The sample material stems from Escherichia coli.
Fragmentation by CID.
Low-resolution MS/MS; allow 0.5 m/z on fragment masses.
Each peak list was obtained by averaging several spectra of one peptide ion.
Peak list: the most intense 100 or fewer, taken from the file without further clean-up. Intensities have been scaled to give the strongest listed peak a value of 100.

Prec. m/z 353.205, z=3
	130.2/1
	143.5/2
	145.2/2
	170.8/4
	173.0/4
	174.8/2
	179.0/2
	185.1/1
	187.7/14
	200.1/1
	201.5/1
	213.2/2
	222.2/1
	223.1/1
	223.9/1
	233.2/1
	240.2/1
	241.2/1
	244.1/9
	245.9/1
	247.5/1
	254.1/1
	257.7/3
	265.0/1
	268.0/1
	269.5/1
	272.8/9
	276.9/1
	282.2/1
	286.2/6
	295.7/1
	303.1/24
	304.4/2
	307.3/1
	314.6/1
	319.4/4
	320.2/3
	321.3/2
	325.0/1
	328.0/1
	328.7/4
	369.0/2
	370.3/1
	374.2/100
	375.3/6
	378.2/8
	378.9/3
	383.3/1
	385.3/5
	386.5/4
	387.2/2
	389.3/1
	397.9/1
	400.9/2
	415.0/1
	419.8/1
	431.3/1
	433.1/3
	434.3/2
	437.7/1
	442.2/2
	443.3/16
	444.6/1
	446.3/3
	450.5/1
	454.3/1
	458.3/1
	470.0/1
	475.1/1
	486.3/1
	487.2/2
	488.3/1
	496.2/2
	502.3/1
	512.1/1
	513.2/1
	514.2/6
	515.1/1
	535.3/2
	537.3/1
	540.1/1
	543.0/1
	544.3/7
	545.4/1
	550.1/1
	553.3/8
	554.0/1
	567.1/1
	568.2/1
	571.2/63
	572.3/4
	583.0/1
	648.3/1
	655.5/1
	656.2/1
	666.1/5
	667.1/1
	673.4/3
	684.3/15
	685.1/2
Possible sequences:
1. TAIVEGLAQR, probability 99%
Matched intensity: 73%
Cleavages seen: 7 of 9
Protein's organism: Escherichia coli
Marked peaks: 303.1 [y2]; 374.2 [y3]; 187.7 [y3 2+]; 487.2 [y4]; 244.1 [y4 2+]; 544.3 [y5]; 272.8 [y5 2+]; 673.4 [y6]; 443.3 [y8 2+]; 173.0 [b2]; 385.3 [b4]; 514.2 [b5]; 257.7 [b5 2+]; 571.2 [b6]; 684.3 [b7]; 442.2 [b9 2+]; 553.3 [b6-H2O]; 375.3 [y3 iso1]; 488.3 [y4 iso1]; 515.1 [b5 iso1]; 545.4 [y5 iso1]; 572.3 [b6 iso1]